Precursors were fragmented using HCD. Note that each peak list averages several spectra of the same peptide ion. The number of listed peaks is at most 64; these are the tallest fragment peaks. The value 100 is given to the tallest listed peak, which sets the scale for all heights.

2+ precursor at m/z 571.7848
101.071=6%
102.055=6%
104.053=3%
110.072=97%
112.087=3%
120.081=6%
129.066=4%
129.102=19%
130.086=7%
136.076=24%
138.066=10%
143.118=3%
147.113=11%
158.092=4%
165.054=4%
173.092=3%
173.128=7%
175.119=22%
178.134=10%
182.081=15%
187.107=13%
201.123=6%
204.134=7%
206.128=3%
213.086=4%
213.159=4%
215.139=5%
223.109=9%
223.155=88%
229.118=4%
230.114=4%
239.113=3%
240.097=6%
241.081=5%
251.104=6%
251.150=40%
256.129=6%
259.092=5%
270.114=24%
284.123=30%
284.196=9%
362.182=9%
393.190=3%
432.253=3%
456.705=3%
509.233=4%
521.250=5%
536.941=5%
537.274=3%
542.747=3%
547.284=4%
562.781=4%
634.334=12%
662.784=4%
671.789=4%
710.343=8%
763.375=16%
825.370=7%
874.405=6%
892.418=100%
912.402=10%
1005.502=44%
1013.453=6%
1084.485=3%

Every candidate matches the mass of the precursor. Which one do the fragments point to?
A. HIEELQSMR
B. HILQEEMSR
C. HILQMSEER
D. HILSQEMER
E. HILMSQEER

HIEELQSMR, candidate A.

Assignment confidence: very strong, 99%
Fragment ions:
892.418 → y7
110.072 → immonium H
223.155 → a2
1005.502 → y8
251.150 → b2
175.119 → y1
763.375 → y6
634.334 → y5
362.182 → b3-H2O
101.071 → immonium Q
102.055 → immonium E
874.405 → y7-H2O
241.081 → internal EE-H2O
259.092 → internal EE
521.250 → y4
562.781 → precursor-H2O²⁺
509.233 → b4
158.092 → y1-NH3
393.190 → y3
104.053 → immonium M
112.087 → immonium R-NH3